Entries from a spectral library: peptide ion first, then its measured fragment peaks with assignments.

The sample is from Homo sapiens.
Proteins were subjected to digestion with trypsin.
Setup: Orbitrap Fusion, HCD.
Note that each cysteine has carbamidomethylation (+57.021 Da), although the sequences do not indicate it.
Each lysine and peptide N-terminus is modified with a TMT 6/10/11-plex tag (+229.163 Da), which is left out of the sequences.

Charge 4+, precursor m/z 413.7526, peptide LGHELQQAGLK
907.522 8 (b6)
779.459 19 (b5)
666.375 33 (b4)
638.381 5 (a4)
617.415 4 (y4)
547.822 4
546.380 45 (y3)
538.818 4
537.334 20 (b3)
518.292 13 (b7^2)
509.779 5 (b7-NH3^2)
509.338 5 (a3)
504.299 7
489.358 24 (y2)
468.785 6
462.775 23
454.262 51 (b6^2)
453.766 5
445.754 6 (b6-NH3^2)
445.257 5 (b6-H2O^2)
440.266 11
433.298 5
400.271 9 (b2)
398.746 23
390.233 43 (b5^2)
376.277 100 (y1)
367.231 4
343.254 4 (b1)
333.691 86 (b4^2)
319.693 15
312.861 4
269.170 30 (b3^2)
255.173 14
242.150 4 (internal-LQ)
240.097 4
230.170 23 (whole tag)
226.276 6
143.117 11
136.075 8
120.080 13
Assignment confidence: 99%

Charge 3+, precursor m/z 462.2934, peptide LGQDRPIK
1076.631 17
1074.630 17
1072.619 13
1068.614 17
782.431 20 (b5-NH3)
660.392 22
643.357 43 (b4)
642.360 7
615.876 100
614.875 77
614.374 67
613.873 62
606.867 18
606.360 12
605.355 11
586.409 88 (y3)
578.359 14
570.378 8
528.332 20 (b3)
521.816 18 (y7^2)
514.308 27
500.338 7 (a3)
491.305 13
489.356 24 (y2)
447.773 11
442.610 10
423.160 7
400.738 13
400.225 36
386.237 26
376.275 75 (y1)
371.758 38 (y4^2)
343.252 24 (b1)
315.259 13 (a1)
293.712 9 (y3^2)
255.108 9
248.180 9
230.169 83 (whole tag)
226.262 25
183.148 11
Assignment confidence: 99%

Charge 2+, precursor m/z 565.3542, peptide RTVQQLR
975.579 3
973.597 9
972.589 6
955.555 15
954.555 5
927.590 11
842.500 7 (b5)
825.481 7 (b5-NH3)
814.510 4 (a5)
744.438 14 (y6)
714.445 3 (b4)
697.419 8 (b4-NH3)
643.387 3 (y5)
569.362 7 (b3-NH3)
556.840 100 (precursor-NH3^2)
556.344 10 (precursor-H2O^2)
548.330 5
544.340 13
543.340 8
538.333 6
535.336 13
534.829 6
487.301 8
486.796 5
486.293 3
478.287 4
464.300 5
429.264 10
421.754 10 (b5^2)
407.758 7
386.269 5 (b1)
358.229 5
357.727 3 (b4^2)
344.249 10
288.202 3 (y2)
271.180 5 (y2-NH3)
230.170 9 (whole tag)
226.271 8
175.119 37 (y1)
158.092 8 (y1-NH3)
Assignment confidence: 95%

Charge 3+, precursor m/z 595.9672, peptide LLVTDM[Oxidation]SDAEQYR
872.526 6
868.378 31 (y7)
781.349 25 (y6)
771.479 57 (b5)
753.479 8
677.340 6
666.317 51 (y5)
656.453 17 (b4)
638.450 11
606.307 24
555.405 58 (b3)
548.286 7
544.307 7
527.409 8 (a3)
489.360 7
466.238 25 (y3)
456.337 100 (b2)
449.217 7 (y3-NH3)
376.274 13
343.253 42 (b1)
338.180 11 (y2)
329.237 6
321.157 10 (y2-NH3)
319.725 5
315.257 12 (a1)
288.203 7
263.068 9 (internal-DM[Oxidation])
256.093 7
248.180 20
230.169 42 (whole tag)
226.258 7
217.083 10 (internal-TD)
199.071 10 (internal-TD-H2O)
182.043 9
175.118 39 (y1)
171.076 10
158.092 14 (y1-NH3)
157.061 6
136.075 13 (Imm-Y)
120.080 10
Assignment confidence: 99%